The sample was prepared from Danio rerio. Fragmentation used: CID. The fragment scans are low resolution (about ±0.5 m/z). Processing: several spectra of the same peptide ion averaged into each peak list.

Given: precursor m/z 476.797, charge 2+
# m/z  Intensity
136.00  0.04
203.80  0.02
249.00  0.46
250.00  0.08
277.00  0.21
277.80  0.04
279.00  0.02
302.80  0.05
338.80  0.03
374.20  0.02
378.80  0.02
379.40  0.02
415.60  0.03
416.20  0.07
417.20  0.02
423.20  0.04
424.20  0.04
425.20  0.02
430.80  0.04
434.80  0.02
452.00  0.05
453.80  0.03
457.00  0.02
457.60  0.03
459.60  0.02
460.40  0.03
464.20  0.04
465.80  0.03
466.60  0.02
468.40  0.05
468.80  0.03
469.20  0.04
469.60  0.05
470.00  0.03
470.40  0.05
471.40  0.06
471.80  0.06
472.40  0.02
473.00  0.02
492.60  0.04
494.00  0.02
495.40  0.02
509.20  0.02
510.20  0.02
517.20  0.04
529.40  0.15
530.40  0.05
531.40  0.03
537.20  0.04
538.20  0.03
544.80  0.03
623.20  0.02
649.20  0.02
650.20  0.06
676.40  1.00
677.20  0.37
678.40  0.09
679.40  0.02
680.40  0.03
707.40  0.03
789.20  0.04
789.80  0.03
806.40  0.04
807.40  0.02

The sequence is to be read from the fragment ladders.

Converting the precursor at m/z 476.797 (2+) to neutral mass gives 951.579 Da.

The y series goes from the C-terminus, and its starting value is water plus a proton (19.018):
y? 416.20: +397.18 = unidentified residues
y? 529.40: +113.20 = L/I
y? 676.40: +147.00 = F
From: last y ion; to: whole peptide (MH+); difference: 276.19 = a gap, perhaps E + F, or E + M(+15.99), or L/I + Y

b ladder, read from the N-terminal end, beginning with a proton (1.007):
b2 277.00: +275.99 = a gap, perhaps E + F, or E + M(+15.99), or L/I + Y
b4 537.20: +260.20 = a gap, perhaps E + M, or F + L/I, or L/I + M(+15.99), or P + Y
b5 650.20: +113.00 = L/I
b6 707.40: +57.20 = G
b7 806.40: +99.00 = V
Final b -> MH+ less water: 128.18 = K/Q

Sequence with mass gaps: <gap 275.99>FLLGV(K/Q). Any L could be I.

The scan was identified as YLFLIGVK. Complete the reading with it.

275.99: YL, 276.147 by calculation
Its calculated mass is 951.579 Da, and the precursor gives 951.579.

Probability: 0.99
Labelled peaks: 676.40 y6, 249.00 a2, 277.00 b2, 529.40 y5, 416.20 y4, 650.20 b5, 530.40 y5 isotope, 806.40 b7, 537.20 b4, 707.40 b6, 417.20 y4 isotope, 807.40 b7 isotope